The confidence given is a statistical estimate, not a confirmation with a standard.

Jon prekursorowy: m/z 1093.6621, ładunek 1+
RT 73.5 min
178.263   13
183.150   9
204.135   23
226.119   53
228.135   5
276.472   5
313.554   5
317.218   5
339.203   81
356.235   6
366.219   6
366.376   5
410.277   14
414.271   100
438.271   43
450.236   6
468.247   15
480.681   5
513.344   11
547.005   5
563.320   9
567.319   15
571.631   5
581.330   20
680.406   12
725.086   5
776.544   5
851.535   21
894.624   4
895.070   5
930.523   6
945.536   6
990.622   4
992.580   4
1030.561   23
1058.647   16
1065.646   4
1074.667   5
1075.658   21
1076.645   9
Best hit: EIPQLVPIGK
Confidence in the match: 0.99
Formula: C51H88N12O14
Calculated mass: 1092.6543 Da
Mass error: +0.5 ppm
Intensity explained: 70%
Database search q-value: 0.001
From protein: Ribosomal L1 domain-containing protein 1 (RSL1D1, O76021)
Neutral mass: 1092.655 Da
Residues whose order the peaks leave open: E1-I2, P3-Q4, G9-K10
Peak assignments: y2 (204.135); internal PQ (226.119); y3 (317.218); internal IPQ (339.203); y4 (414.271); internal PQLV (438.271); b4 (468.247); y5 (513.344); b5-H2O (563.320); b5 (581.330); b6 (680.406); y8 (851.535); b9-NH3 (930.523); precursor-H2O (1075.658); precursor-NH3 (1076.645)

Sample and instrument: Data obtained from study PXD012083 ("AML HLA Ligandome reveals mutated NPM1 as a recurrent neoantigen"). Sample organism: Homo sapiens. Sample details: clinical group: acute myeloid leukemia; extract: HLA-bound peptides (immunoprecipitation). Protease treatment was omitted before the peptides were measured. The spectra were recorded with HCD fragmentation.